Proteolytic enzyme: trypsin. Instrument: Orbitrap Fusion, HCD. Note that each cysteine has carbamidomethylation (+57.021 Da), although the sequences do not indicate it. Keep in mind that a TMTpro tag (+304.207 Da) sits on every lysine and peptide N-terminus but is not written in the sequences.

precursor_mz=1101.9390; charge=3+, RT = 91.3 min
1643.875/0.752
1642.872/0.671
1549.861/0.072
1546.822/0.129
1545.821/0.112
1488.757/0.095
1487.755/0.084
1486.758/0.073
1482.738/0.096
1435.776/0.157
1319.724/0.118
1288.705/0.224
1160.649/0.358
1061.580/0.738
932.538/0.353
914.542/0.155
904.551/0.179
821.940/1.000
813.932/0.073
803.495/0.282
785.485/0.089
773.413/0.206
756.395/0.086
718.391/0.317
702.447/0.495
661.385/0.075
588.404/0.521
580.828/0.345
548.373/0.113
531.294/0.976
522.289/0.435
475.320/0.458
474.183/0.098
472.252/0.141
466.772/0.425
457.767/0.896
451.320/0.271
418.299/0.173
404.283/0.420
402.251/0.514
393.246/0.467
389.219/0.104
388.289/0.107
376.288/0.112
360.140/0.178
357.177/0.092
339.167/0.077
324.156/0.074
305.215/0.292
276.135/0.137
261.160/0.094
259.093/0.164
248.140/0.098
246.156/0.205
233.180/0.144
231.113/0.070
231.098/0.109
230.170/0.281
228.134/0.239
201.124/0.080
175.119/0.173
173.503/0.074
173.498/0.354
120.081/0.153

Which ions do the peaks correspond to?
175.119: y1, 246.156: y2, 472.252: y4, 904.551: y5, 1319.724: y9, 1545.821: y11, 773.413: y11++, 1642.872: y12, 821.940: y12++, 404.283: b1, 475.320: b2, 588.404: b3, 702.447: b4, 803.495: b5, 932.538: b6, 1061.580: b7, 1160.649: b8, 1288.705: b9, 1435.776: b10, 785.485: b5-H2O, 376.288: a1, 228.134: internal IN, 231.098: internal TE, 248.140: internal QF-CO, 259.093: internal EE, 261.160: internal FL, 276.135: internal QF, 324.156: internal PPE, 339.167: internal EVQ-H2O, 357.177: internal EVQ, 360.140: internal TEE, 389.219: internal QFL, 474.183: internal NTEE, 120.081: imm(F), 305.215: intact tag, 1546.822: y11 isotope, 1643.875: y12 isotope

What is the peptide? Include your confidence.
VAINTEEVQFLIPPESQAEKPEAR
Match confidence: 0.99
Also possible: nothing close